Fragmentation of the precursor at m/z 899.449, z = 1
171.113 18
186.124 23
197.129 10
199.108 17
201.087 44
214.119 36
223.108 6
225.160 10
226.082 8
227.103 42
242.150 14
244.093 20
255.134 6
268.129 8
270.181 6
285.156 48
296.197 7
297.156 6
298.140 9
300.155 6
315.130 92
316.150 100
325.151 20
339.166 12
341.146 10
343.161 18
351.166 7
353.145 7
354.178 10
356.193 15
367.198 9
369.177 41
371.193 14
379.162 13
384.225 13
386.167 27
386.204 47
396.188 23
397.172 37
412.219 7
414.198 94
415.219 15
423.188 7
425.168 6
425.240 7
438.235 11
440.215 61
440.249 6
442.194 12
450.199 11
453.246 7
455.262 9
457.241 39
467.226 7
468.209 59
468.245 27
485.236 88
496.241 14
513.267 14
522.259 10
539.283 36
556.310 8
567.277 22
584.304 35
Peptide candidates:
1) AENVAVPEA (prob. 99%)
Matched intensity: 70%
Cleavages seen: 5 of 8
From protein: Eukaryotic translation initiation factor 3 subunit B (EIF3B, P55884)
Residues: 4-12
Species: Homo sapiens
Order taken from the database: A1-E2, P7-A9
Assigned peaks: 316.150 is y3+, 414.198 is b4+, 315.130 is b3+, 485.236 is b5+, 468.209 is b5-NH3+, 285.156 is int. NVA, 386.204 is a4+, 201.087 is b2+, 227.103 is int. PE, 457.241 is a5+, 397.172 is b4-NH3+, 214.119 is int. NV, 584.304 is b6+, 468.245 is y5-H2O+, 396.188 is b4-H2O+, 186.124 is int. NV-CO, 567.277 is b6-NH3+, 325.151 is int. ENV-H2O, 244.093 is int. EN, 171.113 is int. VA, 343.161 is int. ENV, 199.108 is int. PE-CO, 415.219 is y4+, 384.225 is int. NVAV, 197.129 is int. VP, 298.140 is y3-H2O+, 226.082 is int. EN-H2O, 556.310 is a6+, 467.226 is b5-H2O+, 270.181 is int. VAV

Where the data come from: The biological source of the sample is Homo sapiens. Enzyme: none (no digestion step). Spectrometer: Orbitrap Fusion.